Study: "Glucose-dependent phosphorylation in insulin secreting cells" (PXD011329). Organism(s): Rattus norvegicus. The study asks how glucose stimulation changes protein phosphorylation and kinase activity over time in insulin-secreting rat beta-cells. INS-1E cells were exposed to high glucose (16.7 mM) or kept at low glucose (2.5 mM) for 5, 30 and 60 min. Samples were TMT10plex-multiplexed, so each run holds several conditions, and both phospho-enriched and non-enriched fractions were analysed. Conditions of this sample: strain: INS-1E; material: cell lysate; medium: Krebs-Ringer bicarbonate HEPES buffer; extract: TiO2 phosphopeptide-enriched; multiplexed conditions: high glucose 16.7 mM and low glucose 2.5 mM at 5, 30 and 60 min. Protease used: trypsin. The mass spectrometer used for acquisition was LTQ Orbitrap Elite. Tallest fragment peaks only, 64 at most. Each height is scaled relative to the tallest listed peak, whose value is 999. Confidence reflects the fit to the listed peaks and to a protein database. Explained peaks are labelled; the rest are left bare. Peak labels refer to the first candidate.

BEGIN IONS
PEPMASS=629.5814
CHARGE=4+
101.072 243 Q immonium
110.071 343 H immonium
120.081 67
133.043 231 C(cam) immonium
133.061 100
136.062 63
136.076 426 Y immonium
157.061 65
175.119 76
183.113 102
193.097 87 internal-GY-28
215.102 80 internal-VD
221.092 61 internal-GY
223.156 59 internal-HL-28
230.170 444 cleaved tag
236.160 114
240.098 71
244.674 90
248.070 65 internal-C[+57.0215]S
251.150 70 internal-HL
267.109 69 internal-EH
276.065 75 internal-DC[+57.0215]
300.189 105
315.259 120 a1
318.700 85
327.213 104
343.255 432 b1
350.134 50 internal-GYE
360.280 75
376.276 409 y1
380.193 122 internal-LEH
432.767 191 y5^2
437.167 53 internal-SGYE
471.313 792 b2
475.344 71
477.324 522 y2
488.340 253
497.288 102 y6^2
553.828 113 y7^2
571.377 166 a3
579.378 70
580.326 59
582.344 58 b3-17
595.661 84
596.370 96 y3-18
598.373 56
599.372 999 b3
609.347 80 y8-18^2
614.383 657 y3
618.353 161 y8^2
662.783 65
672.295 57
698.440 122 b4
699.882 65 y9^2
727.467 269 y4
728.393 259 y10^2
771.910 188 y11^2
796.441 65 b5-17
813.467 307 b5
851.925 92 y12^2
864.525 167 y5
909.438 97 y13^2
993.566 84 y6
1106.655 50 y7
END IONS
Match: [+229.1629]-IQQVDC[+57.0215]SGYELEHLHTK[+229.1629] (firm)
Chemical formula: C104[13C]8H177N27[15N]2O34S
Calculated mass: 2514.2943 Da
Precursor mass error: +0.9 ppm
Bonds covered: 16 of 16
Taxon: Rattus norvegicus
Residues whose order the peaks leave open: none